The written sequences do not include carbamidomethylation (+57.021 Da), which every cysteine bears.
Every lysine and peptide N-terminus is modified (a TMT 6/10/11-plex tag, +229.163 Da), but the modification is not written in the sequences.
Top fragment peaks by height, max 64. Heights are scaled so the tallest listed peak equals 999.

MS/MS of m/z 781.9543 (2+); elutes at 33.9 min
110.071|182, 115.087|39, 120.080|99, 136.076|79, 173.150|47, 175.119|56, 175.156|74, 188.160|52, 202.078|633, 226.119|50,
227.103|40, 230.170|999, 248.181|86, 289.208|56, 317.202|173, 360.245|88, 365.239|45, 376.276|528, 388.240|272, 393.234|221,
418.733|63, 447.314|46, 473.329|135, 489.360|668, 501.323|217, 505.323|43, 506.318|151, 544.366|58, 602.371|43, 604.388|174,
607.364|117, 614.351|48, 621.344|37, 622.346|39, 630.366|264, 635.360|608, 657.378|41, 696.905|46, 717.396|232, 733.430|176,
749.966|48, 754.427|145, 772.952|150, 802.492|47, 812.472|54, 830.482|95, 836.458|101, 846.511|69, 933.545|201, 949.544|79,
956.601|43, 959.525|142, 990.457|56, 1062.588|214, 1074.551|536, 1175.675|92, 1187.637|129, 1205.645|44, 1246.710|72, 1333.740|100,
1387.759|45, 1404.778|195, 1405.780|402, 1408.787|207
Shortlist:
1. SAIESIEDIK (0.99)
Formula: C63[13C]8H121N13[15N]2O23
Calculated mass: 1561.8969 Da
Backbone bonds with an ion: 9 of 9
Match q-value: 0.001
Measured neutral mass: 1561.894 Da
Residues whose order the peaks leave open: none
Matched peaks: y1 at 376.276, y2 at 489.360, y3 at 604.388, y4 at 733.430, y5 at 846.511, y6 at 933.545, y7 at 1062.588, y8 at 1175.675, y9 at 1246.710, b1 at 317.202, b2 at 388.240, b3 at 501.323, b4 at 630.366, b5 at 717.396, b6 at 830.482, b7 at 959.525, b8 at 1074.551, b9 at 1187.637, b6-H2O at 812.472, a1 at 289.208, a2 at 360.245, a3 at 473.329, a4 at 602.371, a6 at 802.492, p-H2O²⁺ at 772.952, cleaved tag at 230.170

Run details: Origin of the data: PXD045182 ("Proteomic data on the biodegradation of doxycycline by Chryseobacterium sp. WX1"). Species: Chryseobacterium sp. P567. Sample details: strain: WX1; material: cells; time: 24 h; medium: doxycycline degradation medium. Proteins were cut into peptides with trypsin. The fragmentation method was HCD, and the measurements were made on Orbitrap Exploris 480.